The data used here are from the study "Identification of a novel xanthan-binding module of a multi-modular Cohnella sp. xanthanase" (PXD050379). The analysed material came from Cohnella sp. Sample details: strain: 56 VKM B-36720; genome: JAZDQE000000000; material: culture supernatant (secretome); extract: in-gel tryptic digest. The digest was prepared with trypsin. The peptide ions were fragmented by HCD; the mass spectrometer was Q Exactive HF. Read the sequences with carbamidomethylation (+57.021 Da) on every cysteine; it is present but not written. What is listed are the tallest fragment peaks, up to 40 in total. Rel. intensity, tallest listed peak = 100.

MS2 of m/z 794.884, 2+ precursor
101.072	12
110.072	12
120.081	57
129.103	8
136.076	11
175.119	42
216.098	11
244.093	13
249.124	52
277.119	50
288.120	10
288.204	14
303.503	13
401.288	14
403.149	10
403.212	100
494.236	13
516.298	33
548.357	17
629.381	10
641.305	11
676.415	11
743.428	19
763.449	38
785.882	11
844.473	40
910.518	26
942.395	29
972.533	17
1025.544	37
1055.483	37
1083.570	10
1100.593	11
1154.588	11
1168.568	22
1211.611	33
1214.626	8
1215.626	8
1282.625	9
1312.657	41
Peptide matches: {"FETGEDFSQFLIR": "very likely"}
PTMs: none | Calculated monoisotopic mass: 1587.7569 Da | Share of listed intensity explained: 53% | Measured neutral mass: 1587.753 Da | Order not shown by the fragments: F1-E2
Annotation:
175.119 y1 +R
288.204 y2 +I
401.288 y3 +L
548.357 y4 +F
676.415 y5 +Q
763.449 y6 +S
910.518 y7 +F
1025.544 y8 +D
1154.588 y9 +E
1211.611 y10 +G
1312.657 y11 +T
277.119 b2 +FE
249.124 a2
785.882 precursor-H2O^2
216.098 internal SQ
288.120 internal ETG
403.149 internal TGED
101.072 imm. Q
120.081 imm. F